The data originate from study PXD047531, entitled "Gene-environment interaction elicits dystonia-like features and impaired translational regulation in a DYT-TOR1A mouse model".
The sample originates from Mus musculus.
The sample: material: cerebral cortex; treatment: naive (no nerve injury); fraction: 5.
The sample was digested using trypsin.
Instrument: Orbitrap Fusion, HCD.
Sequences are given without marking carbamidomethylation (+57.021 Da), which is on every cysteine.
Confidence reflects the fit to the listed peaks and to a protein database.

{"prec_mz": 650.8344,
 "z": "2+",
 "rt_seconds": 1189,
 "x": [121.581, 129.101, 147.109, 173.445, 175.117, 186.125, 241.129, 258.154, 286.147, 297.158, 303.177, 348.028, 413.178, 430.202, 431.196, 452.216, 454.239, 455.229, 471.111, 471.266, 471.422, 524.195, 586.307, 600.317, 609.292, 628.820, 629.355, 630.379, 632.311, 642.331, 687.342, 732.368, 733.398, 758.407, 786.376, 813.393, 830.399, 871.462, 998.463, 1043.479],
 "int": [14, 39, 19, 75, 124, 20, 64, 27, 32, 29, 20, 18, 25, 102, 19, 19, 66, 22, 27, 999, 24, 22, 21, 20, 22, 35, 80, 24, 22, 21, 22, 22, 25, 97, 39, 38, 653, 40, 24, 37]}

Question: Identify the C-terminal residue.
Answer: The residue is arginine (R).

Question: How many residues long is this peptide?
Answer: 12 residues long.

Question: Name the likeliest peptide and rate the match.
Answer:
1. TRGDLTADPAQR: 99%

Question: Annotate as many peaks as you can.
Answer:
| m/z | ion |
|---|---|
| 175.117 | y(1) |
| 303.177 | y(2) |
| 471.266 | y(4) |
| 871.462 | y(8) |
| 600.317 | y(11)++ |
| 258.154 | b(2) |
| 430.202 | b(4) |
| 830.399 | b(8) |
| 286.147 | y(2)-NH3 |
| 454.239 | y(4)-NH3 |
| 241.129 | b(2)-NH3 |
| 413.178 | b(4)-NH3 |
| 455.229 | b(9)-H2O++ |

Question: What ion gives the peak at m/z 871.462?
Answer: It is y(8) at m/z 871.462: the last 8 residues (LTADPAQR), charge 1+.